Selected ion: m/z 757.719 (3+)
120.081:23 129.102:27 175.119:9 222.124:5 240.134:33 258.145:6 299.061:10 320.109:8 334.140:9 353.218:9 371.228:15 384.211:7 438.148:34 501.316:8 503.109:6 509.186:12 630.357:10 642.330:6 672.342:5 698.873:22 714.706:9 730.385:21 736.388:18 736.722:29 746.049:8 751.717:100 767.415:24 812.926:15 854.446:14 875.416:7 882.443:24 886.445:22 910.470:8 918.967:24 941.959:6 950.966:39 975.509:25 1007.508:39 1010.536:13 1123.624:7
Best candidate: EKIEM[Oxidation]LDLC[Carbamidomethyl]LKDHEVNIR (99%)
Molecular formula: C96H163N27O32S2; Cleavages seen: 14 of 17; Protein match: Condensin complex subunit capg-1 (capg-1, G5EFJ4)
Labelled peaks: 751.717 -> parent-H2O^3 | 1007.508 -> y16^2 | 950.966 -> y15^2 | 240.134 -> b2-H2O | 736.722 -> parent-CH4SO^3 M+1 | 975.509 -> y16-CH4SO^2 | 918.967 -> y15-CH4SO^2 | 882.443 -> y7 | 767.415 -> y6 | 886.445 -> y14^2 | 698.873 -> y11^2 | 736.388 -> parent-CH4SO^3 | 371.228 -> b3 | 812.926 -> y13^2 | 854.446 -> y14-CH4SO^2 | 1010.536 -> y8 | 630.357 -> y5 | 353.218 -> b3-H2O | 175.119 -> y1 | 714.706 -> y17^3 | 501.316 -> y4 | 384.211 -> y6^2 | 1123.624 -> y9 | 875.416 -> b7 | 941.959 -> y15-H2O^2 | 258.145 -> b2 | 642.330 -> y10^2

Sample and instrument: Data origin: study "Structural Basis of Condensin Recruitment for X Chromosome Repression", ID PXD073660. The sample was prepared from Caenorhabditis elegans. The study asks how the C. elegans dosage compensation condensin IDC is recruited to the X chromosomes and identifies SDC-3 as an adaptor binding the DPY-27 elbow. Purified recombinant condensin IDC subcomplexes and SDC-3 fragments were cross-linked with BS3 and analysed by cross-linking mass spectrometry to support cryo-EM structural modelling. Sample details: treatment: BS3 cross-linking; dose: 0.5 mM BS3; extract: in-gel trypsin digest of cross-linked bands. Proteins were proteolysed with trypsin. For these measurements the instrument was Orbitrap Ascend.